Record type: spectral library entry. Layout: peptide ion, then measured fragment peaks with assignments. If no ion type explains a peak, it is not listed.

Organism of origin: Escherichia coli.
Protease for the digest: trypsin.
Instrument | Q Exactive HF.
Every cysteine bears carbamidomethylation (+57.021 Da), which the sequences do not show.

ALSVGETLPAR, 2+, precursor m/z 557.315
86.096	100	imm L/I
157.131	41	a2
175.122	14	y1
187.109	14	SV internal
254.154	17	b3-H2O
272.161	11	b3
343.215	12	y3
353.218	8	b4-H2O
456.302	6	y4
743.404	47	y7
842.468	9	y8
929.500	18	y9
Estimated probability: 0.99

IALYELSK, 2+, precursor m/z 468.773
86.098	100	imm L/I
129.101	5	y1-H2O
136.078	23	imm Y
147.115	4	y1
157.135	23	a2
185.132	21	b2
234.145	3	y2
347.228	3	y3
406.197	3	LYE internal
476.274	3	y4
639.334	6	y5
752.417	12	y6
823.456	9	y7
Estimated probability: 0.99

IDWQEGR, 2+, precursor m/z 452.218
86.097	100	imm L/I
101.071	2	imm Q
159.091	21	imm W
175.119	4	y1
201.123	14	a2
229.118	13	b2
232.140	7	y2
302.113	2	DW internal
315.144	2	WQ internal
329.650	6	y5-NH3++
338.163	5	y5++
361.182	8	y3
472.214	3	y4-NH3
489.241	11	y4
675.320	21	y5
790.346	17	y6
Estimated probability: 0.99

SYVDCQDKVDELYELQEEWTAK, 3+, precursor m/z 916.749
218.150	30	y2
223.108	100	a2
245.076	26	DE internal
251.102	84	b2
258.108	22	QE internal
293.113	41	YE internal
319.197	55	y3
350.172	20	b3
505.276	56	y4
634.321	37	y5
670.272	52	b11++
726.818	31	b12++
727.315	33	b12++ 13C
763.361	84	y6
891.420	100	y7
1004.506	95	y8
1133.548	96	y9
1210.509	24	b10
1296.609	75	y10
1339.540	54	b11
1452.627	50	b12
1453.631	53	b12 13C
Estimated probability: 0.99

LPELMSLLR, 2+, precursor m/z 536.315
86.098	100	imm L/I
104.055	11	imm M
175.122	11	y1
183.152	13	a2
211.148	10	b2
340.186	15	b3
479.773	58	y8++
488.322	8	y4
619.359	15	y5
732.443	18	y6
861.487	19	y7
958.529	8	y8
Estimated probability: 0.99